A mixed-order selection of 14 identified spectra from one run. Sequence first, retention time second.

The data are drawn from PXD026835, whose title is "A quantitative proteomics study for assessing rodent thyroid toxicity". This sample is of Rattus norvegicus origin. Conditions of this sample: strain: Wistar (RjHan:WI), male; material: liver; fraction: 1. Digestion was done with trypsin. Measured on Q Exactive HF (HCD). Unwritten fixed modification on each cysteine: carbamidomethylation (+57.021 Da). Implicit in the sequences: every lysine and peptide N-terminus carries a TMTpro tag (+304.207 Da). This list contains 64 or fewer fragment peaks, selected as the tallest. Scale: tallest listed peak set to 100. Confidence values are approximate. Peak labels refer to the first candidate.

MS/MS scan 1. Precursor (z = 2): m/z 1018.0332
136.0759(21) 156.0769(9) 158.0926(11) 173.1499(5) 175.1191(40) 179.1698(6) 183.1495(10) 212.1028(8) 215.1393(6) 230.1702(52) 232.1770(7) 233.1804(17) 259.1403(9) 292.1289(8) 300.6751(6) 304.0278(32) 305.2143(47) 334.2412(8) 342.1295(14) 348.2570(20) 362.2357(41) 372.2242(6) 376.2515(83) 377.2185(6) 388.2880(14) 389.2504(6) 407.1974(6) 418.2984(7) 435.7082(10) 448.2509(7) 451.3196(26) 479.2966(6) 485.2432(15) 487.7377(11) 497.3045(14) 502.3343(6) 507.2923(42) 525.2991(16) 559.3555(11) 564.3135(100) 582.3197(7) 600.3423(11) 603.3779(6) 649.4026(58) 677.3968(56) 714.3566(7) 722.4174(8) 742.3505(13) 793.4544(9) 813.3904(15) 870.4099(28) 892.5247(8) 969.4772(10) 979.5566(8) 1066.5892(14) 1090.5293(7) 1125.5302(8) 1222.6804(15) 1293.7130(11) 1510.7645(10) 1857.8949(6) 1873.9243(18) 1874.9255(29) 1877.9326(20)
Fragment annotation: 175.1191 = y1 +R, 389.2504 = y3 +LT, 502.3343 = y4 +L, 559.3555 = y5 +G, 722.4174 = y6 +Y, 793.4544 = y7 +A, 892.5247 = y8 +V, 979.5566 = y9 +S, 1066.5892 = y10 +S, 1222.6804 = y12 +GV, 1293.7130 = y13 +A, 1510.7645 = y15 +GC, 362.2357 = b1 +G, 525.2991 = b2 +Y, 582.3197 = b3 +G, 742.3505 = b4 +C, 813.3904 = b5 +A, 870.4099 = b6 +G, 969.4772 = b7 +V, 158.0926 = y1-NH3, 259.1403 = y2-NH3, 372.2242 = y3-NH3, 507.2923 = b2-H2O, 564.3135 = b3-H2O, 1125.5302 = b9-H2O, 334.2412 = a1, 497.3045 = a2, 714.3566 = a4, 215.1393 = internal-LT, 292.1289 = internal-AYG, 136.0759 = imm(Y), 305.2143 = whole tag
Potential peptides:
  GYGCAGVSSVAYGLLTR: 99%
Retention time: 89.9 min

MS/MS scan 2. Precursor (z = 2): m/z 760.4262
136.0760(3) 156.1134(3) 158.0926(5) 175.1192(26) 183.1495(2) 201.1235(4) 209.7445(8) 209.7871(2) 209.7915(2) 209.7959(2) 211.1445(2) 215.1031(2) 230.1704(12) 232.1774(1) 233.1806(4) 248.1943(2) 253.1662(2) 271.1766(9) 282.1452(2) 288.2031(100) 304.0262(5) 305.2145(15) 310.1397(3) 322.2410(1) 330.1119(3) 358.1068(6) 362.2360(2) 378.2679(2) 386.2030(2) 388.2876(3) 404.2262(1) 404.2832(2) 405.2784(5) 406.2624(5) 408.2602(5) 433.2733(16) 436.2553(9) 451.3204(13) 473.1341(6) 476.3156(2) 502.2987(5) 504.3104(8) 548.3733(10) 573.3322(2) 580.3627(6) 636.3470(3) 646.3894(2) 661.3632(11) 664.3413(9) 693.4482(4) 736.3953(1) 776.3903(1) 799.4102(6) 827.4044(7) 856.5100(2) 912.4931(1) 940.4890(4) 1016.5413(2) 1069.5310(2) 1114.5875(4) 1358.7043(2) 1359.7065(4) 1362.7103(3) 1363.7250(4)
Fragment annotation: 451.3204 = y1 +K, 580.3627 = y2 +E, 693.4482 = y3 +I, 856.5100 = y4 +Y, 1016.5413 = y5 +C, 433.2733 = b1 +Q, 504.3104 = b2 +A, 664.3413 = b3 +C, 827.4044 = b4 +Y, 940.4890 = b5 +I, 1069.5310 = b6 +E, 405.2784 = a1, 476.3156 = a2, 636.3470 = a3, 799.4102 = a4, 912.4931 = a5, 136.0760 = imm(Y), 305.2145 = whole tag
Potential peptides:
  QACYIEK: 99%
Retention time: 51.9 min

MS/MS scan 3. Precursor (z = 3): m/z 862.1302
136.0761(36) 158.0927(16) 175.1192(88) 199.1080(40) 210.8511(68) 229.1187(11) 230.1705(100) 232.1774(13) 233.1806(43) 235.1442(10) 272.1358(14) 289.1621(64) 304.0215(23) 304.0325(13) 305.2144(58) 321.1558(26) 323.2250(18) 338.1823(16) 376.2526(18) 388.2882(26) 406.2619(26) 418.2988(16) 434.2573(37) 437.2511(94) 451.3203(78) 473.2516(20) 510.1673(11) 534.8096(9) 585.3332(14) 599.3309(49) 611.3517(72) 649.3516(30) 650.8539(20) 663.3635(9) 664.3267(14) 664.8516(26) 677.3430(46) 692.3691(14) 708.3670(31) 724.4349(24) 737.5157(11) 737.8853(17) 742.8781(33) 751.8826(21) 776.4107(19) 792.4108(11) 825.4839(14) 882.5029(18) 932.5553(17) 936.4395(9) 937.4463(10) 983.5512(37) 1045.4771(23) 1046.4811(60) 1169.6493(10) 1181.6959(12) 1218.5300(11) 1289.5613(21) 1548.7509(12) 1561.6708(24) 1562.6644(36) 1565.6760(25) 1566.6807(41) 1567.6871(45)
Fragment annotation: 451.3203 = y1 +K, 611.3517 = y2 +C, 724.4349 = y3 +L, 825.4839 = y4 +T, 882.5029 = y5 +G, 983.5512 = y6 +T, 1169.6493 = y8 +SV, 585.3332 = y8 2+, 737.5157 = b1 +K, 534.8096 = b4 2+ +GNC, 599.3309 = b5 2+ +E, 664.8516 = b6 2+ +M, 708.3670 = b7 2+ +S, 751.8826 = b8 2+ +S, 742.8781 = b8-H2O 2+, 792.4108 = b9-H2O 2+, 305.2144 = whole tag
Potential peptides:
  KGNCEMSSVTGTLCK: 99%
Retention time: 61.1 min

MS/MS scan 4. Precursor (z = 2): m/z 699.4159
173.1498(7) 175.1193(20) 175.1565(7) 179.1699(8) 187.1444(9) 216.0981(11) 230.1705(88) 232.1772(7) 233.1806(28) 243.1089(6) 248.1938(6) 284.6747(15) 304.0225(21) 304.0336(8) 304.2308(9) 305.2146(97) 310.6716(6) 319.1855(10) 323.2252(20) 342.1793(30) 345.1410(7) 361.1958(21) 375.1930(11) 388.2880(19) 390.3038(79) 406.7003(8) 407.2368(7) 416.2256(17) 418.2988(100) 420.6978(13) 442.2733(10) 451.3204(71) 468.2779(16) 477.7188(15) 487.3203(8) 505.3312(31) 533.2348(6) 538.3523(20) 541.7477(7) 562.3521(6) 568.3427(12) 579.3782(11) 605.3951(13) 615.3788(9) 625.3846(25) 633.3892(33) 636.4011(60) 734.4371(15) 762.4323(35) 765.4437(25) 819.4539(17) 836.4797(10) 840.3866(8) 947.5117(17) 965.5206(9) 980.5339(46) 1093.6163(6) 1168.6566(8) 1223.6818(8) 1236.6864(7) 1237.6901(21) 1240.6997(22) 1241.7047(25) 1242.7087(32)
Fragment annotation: 451.3204 = y1 +K, 579.3782 = y2 +Q, 636.4011 = y3 +G, 765.4437 = y4 +E, 980.5339 = y6 +SQ, 418.2988 = b1 +I, 505.3312 = b2 +S, 633.3892 = b3 +Q, 762.4323 = b4 +E, 819.4539 = b5 +G, 947.5117 = b6 +Q, 562.3521 = y2-NH3, 487.3203 = b2-H2O, 615.3788 = b3-H2O, 390.3038 = a1, 605.3951 = a3, 734.4371 = a4, 216.0981 = internal-SQ, 345.1410 = internal-SQE, 305.2146 = whole tag
Potential peptides:
  ISQEGQK: 99%
Retention time: 38.8 min

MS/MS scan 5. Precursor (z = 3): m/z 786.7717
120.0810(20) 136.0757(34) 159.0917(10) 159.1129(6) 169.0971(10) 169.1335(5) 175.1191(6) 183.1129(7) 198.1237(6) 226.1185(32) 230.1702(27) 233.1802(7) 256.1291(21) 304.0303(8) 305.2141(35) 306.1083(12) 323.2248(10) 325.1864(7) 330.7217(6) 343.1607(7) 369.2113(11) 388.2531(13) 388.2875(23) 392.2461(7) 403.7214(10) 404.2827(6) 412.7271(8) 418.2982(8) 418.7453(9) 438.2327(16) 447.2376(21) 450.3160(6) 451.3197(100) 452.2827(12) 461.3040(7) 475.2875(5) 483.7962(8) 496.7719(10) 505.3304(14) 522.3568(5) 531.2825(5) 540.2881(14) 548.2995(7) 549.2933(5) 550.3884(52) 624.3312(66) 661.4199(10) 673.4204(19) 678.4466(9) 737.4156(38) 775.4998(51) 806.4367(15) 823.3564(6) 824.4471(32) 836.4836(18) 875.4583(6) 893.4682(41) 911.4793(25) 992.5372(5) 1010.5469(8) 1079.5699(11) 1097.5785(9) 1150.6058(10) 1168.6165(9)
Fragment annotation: 451.3197 = y1 +K, 550.3884 = y2 +V, 678.4466 = y3 +Q, 775.4998 = y4 +P, 388.2531 = y4 2+, 452.2827 = b1 +F, 624.3312 = b3 +GD, 737.4156 = b4 +L, 824.4471 = b5 +S, 911.4793 = b6 +S, 1010.5469 = b7 +V, 1097.5785 = b8 +S, 1168.6165 = b9 +A, 661.4199 = y3-NH3, 806.4367 = b5-H2O, 893.4682 = b6-H2O, 992.5372 = b7-H2O, 1079.5699 = b8-H2O, 1150.6058 = b9-H2O, 198.1237 = internal-PQ-CO, 226.1185 = internal-PQ, 325.1864 = internal-PQV, 120.0810 = imm(F), 305.2141 = whole tag
Potential peptides:
  FGDLSSVSAIMGNPQVK: 99%
Retention time: 104.3 min

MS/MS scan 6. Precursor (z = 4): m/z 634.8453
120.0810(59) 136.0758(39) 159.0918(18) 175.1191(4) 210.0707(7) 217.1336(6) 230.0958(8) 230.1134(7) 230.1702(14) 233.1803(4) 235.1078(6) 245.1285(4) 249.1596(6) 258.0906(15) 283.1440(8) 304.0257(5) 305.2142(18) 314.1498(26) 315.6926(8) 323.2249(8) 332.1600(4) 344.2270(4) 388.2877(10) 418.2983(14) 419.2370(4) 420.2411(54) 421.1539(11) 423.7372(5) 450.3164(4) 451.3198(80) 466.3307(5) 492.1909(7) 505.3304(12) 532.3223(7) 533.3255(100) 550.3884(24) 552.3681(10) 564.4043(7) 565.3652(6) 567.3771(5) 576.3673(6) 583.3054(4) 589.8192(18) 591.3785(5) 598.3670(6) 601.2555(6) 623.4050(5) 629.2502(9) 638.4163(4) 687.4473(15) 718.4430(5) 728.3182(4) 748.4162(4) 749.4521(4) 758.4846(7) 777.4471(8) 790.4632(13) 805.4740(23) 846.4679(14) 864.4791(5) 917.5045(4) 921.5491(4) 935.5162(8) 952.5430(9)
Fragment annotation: 451.3198 = y1 +K, 550.3884 = y2 +V, 687.4473 = y3 +H, 344.2270 = y3 2+, 758.4846 = y4 +A, 921.5491 = y5 +Y, 589.8192 = y7 2+ +PC, 420.2411 = b1 +D, 533.3255 = b2 +I, 777.4471 = b4 +PF, 864.4791 = b5 +S, 935.5162 = b6 +A, 846.4679 = b5-H2O, 917.5045 = b6-H2O, 505.3304 = a2, 749.4521 = a4, 217.1336 = internal-PF-CO, 230.0958 = internal-PC-CO, 235.1078 = internal-FS, 245.1285 = internal-PF, 258.0906 = internal-PC, 314.1498 = internal-PFS-H2O, 332.1600 = internal-PFS, 421.1539 = internal-PCY, 492.1909 = internal-PCYA, 629.2502 = internal-PCYAH, 728.3182 = internal-PCYAHV, 120.0810 = imm(F), 136.0758 = imm(Y), 305.2142 = whole tag
Potential peptides:
  DIPFSAIYFPCYAHVK: 99%
Retention time: 100.0 min

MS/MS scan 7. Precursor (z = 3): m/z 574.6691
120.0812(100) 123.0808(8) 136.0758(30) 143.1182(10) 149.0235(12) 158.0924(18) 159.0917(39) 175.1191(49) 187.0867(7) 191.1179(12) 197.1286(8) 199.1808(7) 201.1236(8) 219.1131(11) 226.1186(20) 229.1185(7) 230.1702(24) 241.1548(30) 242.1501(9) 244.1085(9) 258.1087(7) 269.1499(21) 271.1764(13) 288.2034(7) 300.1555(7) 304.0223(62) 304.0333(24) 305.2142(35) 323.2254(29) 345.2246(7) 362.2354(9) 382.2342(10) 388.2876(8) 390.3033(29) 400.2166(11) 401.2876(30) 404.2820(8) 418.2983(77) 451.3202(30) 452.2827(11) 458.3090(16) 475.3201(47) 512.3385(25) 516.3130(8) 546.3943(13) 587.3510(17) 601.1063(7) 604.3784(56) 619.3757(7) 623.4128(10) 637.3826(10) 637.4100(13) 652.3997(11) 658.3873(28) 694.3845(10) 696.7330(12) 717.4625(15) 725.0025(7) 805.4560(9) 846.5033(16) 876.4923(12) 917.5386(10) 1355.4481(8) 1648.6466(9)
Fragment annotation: 175.1191 = y1 +R, 288.2034 = y2 +L, 401.2876 = y3 +L, 516.3130 = y4 +D, 587.3510 = y5 +A, 658.3873 = y6 +A, 805.4560 = y7 +F, 876.4923 = y8 +A, 418.2983 = b1 +I, 604.3784 = b2 +W, 717.4625 = b3 +L, 846.5033 = b4 +E, 917.5386 = b5 +A, 158.0924 = y1-NH3, 271.1764 = y2-NH3, 390.3033 = a1, 191.1179 = internal-AF-CO, 201.1236 = internal-DL-CO, 219.1131 = internal-AF, 229.1185 = internal-DL, 258.1087 = internal-AAD, 300.1555 = internal-ADL, 120.0812 = imm(F), 159.0917 = imm(W), 305.2142 = whole tag
Potential peptides:
  IWLEAFAADLLR: 99%
Retention time: 128.3 min

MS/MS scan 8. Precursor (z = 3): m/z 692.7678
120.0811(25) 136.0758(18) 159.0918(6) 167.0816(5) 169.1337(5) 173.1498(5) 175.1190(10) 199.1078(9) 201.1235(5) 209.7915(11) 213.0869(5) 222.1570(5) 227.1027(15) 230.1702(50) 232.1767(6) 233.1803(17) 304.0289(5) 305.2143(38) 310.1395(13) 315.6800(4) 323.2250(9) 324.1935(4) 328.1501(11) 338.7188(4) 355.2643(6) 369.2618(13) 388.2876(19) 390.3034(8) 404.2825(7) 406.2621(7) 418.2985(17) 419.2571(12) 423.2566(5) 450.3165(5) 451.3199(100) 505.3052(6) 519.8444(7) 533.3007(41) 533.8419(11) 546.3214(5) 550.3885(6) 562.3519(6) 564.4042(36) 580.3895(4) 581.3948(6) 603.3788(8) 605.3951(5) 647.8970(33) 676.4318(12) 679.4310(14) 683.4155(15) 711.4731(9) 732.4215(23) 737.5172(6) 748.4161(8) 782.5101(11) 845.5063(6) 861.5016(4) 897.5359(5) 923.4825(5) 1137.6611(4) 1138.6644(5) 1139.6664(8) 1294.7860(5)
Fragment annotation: 451.3199 = y1 +K, 564.4042 = y2 +L, 711.4731 = y3 +F, 782.5101 = y4 +A, 897.5359 = y5 +D, 1139.6664 = y7 +EL, 737.5172 = b1 +K, 369.2618 = b1 2+, 533.8419 = b4 2+ +ISE, 1294.7860 = b6 +LD, 647.8970 = b6 2+, 683.4155 = b7 2+ +A, 120.0811 = imm(F), 305.2143 = whole tag
Potential peptides:
  KISELDAFLK: 99%
Retention time: 93.9 min

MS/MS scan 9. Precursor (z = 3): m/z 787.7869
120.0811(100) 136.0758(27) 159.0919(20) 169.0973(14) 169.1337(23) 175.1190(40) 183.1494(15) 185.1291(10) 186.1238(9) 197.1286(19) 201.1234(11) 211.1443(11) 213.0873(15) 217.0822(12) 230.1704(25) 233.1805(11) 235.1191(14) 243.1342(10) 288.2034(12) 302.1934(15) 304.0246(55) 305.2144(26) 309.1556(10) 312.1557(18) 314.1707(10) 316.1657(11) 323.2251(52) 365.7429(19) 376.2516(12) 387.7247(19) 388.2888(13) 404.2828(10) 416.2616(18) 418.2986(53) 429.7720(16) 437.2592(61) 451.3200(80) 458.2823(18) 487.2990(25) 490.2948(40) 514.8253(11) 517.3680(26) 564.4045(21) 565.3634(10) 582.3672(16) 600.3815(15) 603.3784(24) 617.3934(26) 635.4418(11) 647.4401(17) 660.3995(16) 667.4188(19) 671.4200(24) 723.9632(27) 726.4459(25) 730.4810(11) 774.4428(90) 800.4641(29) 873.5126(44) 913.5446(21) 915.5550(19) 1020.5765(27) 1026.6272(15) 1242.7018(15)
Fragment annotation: 175.1190 = y1 +R, 288.2034 = y2 +L, 416.2616 = y3 +Q, 487.2990 = y4 +A, 600.3815 = y5 +L, 671.4200 = y6 +A, 800.4641 = y7 +E, 913.5446 = y8 +L, 1026.6272 = y9 +L, 1242.7018 = y11 +SE, 490.2948 = b2 +NA, 603.3784 = b3 +L, 660.3995 = b4 +G, 774.4428 = b5 +N, 873.5126 = b6 +V, 1020.5765 = b7 +F, 314.1707 = internal-LEA, 120.0811 = imm(F), 305.2144 = whole tag
Potential peptides:
  NALGNVFVSELLEALAQLR: 98%
Retention time: 135.4 min

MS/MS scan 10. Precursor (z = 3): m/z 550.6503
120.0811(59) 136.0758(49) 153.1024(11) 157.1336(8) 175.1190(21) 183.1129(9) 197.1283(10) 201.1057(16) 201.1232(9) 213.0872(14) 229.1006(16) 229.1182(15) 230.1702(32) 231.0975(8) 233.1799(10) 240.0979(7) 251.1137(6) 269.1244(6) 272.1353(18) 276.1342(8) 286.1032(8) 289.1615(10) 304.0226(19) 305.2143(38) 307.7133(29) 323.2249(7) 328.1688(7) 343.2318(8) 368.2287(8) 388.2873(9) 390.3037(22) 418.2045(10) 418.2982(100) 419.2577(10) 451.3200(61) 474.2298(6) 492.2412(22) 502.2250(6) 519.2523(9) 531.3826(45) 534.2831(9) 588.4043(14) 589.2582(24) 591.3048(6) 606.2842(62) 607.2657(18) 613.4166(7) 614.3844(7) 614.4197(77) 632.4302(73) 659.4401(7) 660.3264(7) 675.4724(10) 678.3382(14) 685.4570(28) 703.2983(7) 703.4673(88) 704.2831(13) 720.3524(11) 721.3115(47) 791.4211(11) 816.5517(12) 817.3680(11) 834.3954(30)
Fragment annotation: 289.1615 = y2 +RN, 418.2045 = y3 +E, 519.2523 = y4 +T, 606.2842 = y5 +S, 721.3115 = y6 +D, 834.3954 = y7 +L, 418.2982 = b1 +L, 531.3826 = b2 +L, 632.4302 = b3 +T, 703.4673 = b4 +A, 816.5517 = b5 +I, 272.1353 = y2-NH3, 502.2250 = y4-NH3, 589.2582 = y5-NH3, 703.2983 = y6-H2O, 704.2831 = y6-NH3, 817.3680 = y7-NH3, 614.4197 = b3-H2O, 685.4570 = b4-H2O, 390.3037 = a1, 675.4724 = a4, 201.1232 = internal-LD-CO, 213.0872 = internal-TE-H2O, 229.1182 = internal-LD, 231.0975 = internal-TE, 474.2298 = internal-STER, 305.2143 = whole tag
Potential peptides:
  LLTAILDSTERN: 99%
Retention time: 108.1 min

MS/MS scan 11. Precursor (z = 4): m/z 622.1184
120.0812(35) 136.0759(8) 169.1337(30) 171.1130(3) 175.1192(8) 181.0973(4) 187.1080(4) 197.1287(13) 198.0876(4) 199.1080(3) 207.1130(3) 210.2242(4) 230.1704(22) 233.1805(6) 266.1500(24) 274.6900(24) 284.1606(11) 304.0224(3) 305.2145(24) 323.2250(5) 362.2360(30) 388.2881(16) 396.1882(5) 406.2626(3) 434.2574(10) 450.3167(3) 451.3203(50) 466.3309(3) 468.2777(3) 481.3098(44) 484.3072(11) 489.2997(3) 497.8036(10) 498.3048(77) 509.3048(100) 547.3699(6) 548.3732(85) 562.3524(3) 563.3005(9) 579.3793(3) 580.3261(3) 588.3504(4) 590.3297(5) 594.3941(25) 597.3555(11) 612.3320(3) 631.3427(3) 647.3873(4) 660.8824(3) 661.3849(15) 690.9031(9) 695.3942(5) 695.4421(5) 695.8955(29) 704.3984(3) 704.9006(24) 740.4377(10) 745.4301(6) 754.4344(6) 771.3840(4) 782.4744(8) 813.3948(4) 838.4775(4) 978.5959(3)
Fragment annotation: 451.3203 = y1 +K, 548.3732 = y2 +P, 274.6900 = y2 2+, 695.4421 = y3 +F, 782.4744 = y4 +S, 978.5959 = y6 +PV, 434.2574 = b1 +E, 563.3005 = b2 +E, 498.3048 = b3 2+ +K, 597.3555 = b5 2+ +PT, 661.3849 = b6 2+ +Q, 704.9006 = b7 2+ +S, 754.4344 = b8 2+ +V, 489.2997 = b3-H2O 2+, 588.3504 = b5-H2O 2+, 695.8955 = b7-H2O 2+, 745.4301 = b8-H2O 2+, 406.2626 = a1, 169.1337 = internal-VP-CO, 171.1130 = internal-PT-CO, 181.0973 = internal-PT-H2O, 187.1080 = internal-SV, 197.1287 = internal-VP, 199.1080 = internal-PT, 266.1500 = internal-SVP-H2O, 284.1606 = internal-SVP, 562.3524 = internal-EK, 120.0812 = imm(F), 305.2145 = whole tag
Potential peptides:
  EEKPTQSVPVSFPK: 99%
Retention time: 67.2 min

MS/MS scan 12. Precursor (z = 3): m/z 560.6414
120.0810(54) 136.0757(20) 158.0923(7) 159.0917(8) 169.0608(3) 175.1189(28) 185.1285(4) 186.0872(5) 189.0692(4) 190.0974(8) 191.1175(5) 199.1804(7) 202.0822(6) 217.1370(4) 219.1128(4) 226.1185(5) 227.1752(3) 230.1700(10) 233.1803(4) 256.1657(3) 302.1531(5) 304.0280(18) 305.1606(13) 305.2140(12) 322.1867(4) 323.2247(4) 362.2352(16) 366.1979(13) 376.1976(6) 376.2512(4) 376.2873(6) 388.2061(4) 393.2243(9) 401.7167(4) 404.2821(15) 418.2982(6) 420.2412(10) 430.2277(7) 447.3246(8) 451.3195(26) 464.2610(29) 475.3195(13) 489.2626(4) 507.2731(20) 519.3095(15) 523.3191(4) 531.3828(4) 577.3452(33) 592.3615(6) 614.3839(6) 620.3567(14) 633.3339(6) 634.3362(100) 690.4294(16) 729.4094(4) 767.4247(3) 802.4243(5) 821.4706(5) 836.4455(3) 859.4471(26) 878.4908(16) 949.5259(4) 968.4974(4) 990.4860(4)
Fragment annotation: 175.1189 = y1 +R, 322.1867 = y2 +F, 393.2243 = y3 +A, 464.2610 = y4 +A, 577.3452 = y5 +L, 690.4294 = y6 +L, 821.4706 = y7 +M, 878.4908 = y8 +G, 949.5259 = y9 +A, 404.2821 = b1 +V, 519.3095 = b2 +D, 634.3362 = b3 +D, 802.4243 = b5 +PA, 859.4471 = b6 +G, 990.4860 = b7 +M, 158.0923 = y1-NH3, 305.1606 = y2-NH3, 376.1976 = y3-NH3, 376.2873 = a1, 185.1285 = internal-LA, 189.0692 = internal-GM, 191.1175 = internal-AF-CO, 199.1804 = internal-LL-CO, 219.1128 = internal-AF, 226.1185 = internal-PAG, 227.1752 = internal-LL, 256.1657 = internal-LAA, 302.1531 = internal-GML, 120.0810 = imm(F), 305.2140 = whole tag
Potential peptides:
  VDDPAGMLLAAFR: 99%
Retention time: 112.8 min

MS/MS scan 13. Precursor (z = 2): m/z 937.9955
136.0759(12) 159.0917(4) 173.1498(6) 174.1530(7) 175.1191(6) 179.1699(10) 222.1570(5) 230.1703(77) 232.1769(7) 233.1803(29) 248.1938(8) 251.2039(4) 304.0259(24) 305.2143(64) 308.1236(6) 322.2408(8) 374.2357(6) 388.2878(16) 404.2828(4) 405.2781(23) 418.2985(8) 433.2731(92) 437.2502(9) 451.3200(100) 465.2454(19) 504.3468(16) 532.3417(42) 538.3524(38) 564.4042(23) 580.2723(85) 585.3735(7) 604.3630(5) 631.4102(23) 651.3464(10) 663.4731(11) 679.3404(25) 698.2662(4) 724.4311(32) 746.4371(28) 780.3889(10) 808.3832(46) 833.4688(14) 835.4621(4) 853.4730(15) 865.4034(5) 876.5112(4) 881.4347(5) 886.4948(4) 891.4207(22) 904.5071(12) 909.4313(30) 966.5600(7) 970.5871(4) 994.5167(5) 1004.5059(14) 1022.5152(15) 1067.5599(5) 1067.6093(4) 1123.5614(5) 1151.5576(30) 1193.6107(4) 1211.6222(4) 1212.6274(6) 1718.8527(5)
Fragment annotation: 451.3200 = y1 +K, 538.3524 = y2 +S, 724.4311 = y3 +W, 853.4730 = y4 +E, 966.5600 = y5 +L, 1067.6093 = y6 +T, 465.2454 = b1 +C, 580.2723 = b2 +D, 679.3404 = b3 +V, 808.3832 = b4 +E, 909.4313 = b5 +T, 1022.5152 = b6 +L, 1151.5576 = b7 +E, 835.4621 = y4-H2O, 891.4207 = b5-H2O, 1004.5059 = b6-H2O, 437.2502 = a1, 651.3464 = a3, 780.3889 = a4, 881.4347 = a5, 994.5167 = a6, 1123.5614 = a7, 159.0917 = imm(W), 305.2143 = whole tag
Potential peptides:
  CDVETLEWSK: 99%
Retention time: 77.0 min

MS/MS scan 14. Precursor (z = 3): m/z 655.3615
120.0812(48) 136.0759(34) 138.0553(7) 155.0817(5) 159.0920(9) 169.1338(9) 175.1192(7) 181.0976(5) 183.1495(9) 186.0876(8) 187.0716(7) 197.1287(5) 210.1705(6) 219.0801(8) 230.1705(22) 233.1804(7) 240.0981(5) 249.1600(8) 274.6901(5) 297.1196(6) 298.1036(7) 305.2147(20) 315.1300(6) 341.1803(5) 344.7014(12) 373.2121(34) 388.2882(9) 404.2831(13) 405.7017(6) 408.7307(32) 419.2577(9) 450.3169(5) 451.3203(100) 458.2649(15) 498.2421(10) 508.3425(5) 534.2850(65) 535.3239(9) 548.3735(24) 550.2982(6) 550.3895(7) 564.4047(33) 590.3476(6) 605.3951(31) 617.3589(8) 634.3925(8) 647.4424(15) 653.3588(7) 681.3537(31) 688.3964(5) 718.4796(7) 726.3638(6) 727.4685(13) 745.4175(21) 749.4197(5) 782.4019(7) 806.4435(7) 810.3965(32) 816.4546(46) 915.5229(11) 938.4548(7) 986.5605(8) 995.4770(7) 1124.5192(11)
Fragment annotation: 451.3203 = y1 +K, 564.4047 = y2 +L, 727.4685 = y3 +Y, 419.2577 = b1 +N, 534.2850 = b2 +D, 681.3537 = b3 +F, 810.3965 = b4 +E, 938.4548 = b5 +Q, 995.4770 = b6 +G, 1124.5192 = b7 +E, 653.3588 = a3, 782.4019 = a4, 186.0876 = internal-QG, 187.0716 = internal-GE, 297.1196 = internal-EQG-H2O, 315.1300 = internal-EQG, 120.0812 = imm(F), 136.0759 = imm(Y), 305.2147 = whole tag
Potential peptides:
  NDFEQGELYLK: 99%
Retention time: 81.2 min